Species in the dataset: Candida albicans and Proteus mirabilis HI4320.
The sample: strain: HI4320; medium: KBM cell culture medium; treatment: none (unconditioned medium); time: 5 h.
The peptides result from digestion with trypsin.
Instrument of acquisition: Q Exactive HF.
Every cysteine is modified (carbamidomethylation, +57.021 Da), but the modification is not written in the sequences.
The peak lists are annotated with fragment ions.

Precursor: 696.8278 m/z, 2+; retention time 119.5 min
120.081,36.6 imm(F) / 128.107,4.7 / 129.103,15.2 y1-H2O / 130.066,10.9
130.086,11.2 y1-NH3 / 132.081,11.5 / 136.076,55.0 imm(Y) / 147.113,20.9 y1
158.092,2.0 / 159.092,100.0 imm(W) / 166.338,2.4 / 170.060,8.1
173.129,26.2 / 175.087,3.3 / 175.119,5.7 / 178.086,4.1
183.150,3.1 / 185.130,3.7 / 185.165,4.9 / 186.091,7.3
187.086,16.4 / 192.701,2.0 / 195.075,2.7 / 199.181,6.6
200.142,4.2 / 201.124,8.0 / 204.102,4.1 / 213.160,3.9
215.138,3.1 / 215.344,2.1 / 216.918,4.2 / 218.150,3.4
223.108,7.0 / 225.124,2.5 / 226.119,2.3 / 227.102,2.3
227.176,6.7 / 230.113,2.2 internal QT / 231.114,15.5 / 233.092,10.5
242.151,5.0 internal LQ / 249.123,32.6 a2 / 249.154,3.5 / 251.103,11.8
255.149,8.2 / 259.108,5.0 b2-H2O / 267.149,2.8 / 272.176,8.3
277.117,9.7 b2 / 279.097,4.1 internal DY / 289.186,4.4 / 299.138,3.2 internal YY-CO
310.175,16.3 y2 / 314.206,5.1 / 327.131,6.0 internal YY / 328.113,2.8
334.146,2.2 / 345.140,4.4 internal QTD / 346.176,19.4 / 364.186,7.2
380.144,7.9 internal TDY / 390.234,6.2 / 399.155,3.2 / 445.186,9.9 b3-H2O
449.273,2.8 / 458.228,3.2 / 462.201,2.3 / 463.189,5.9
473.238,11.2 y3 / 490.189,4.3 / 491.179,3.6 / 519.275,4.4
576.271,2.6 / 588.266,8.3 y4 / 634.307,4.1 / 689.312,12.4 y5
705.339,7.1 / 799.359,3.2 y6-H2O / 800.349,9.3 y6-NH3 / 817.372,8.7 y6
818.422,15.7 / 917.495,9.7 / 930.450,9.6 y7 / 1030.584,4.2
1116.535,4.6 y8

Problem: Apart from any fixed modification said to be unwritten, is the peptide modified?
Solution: Negative.

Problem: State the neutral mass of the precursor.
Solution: The expression (m/z − 1.00728) × 2 evaluates to 1391.641 Da.

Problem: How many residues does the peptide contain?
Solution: 10 amino acid residues.

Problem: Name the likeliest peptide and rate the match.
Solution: {"EFWLQTDYYK": 0.99}
Probable second peptide in the scan: YSLLVLADETAAK (2+, m/z 697.38): y2 218.150, b2 251.103, y3 289.186, b3 364.186, y4 390.234, y5 519.275, y6 634.307, y7 705.339, y8 818.422, y9 917.495